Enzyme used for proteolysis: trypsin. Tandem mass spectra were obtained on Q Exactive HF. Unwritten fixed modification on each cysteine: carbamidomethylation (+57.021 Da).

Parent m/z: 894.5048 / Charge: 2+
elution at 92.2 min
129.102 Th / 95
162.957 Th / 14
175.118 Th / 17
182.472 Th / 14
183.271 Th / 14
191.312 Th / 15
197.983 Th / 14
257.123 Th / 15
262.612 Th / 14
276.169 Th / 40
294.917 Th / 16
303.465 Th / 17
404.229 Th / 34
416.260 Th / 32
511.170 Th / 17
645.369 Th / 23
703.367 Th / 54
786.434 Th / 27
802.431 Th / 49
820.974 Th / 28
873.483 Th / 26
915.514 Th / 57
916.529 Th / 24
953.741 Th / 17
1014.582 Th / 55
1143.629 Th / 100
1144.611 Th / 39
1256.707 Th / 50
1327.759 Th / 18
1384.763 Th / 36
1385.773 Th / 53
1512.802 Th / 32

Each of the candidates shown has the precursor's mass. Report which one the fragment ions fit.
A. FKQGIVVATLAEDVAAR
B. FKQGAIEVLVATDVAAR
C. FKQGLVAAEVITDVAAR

B, that is, FKQGAIEVLVATDVAAR.

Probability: 99%
Identified fragments:
m/z 175.118: y1
m/z 257.123: internal-QGA
m/z 276.169: b2
m/z 404.229: b3
m/z 416.260: y4
m/z 645.369: b6
m/z 703.367: y7
m/z 802.431: y8
m/z 820.974: y16 2+
m/z 873.483: b8
m/z 915.514: y9
m/z 1014.582: y10
m/z 1143.629: y11
m/z 1256.707: y12
m/z 1327.759: y13
m/z 1384.763: y14
m/z 1385.773: y14 iso1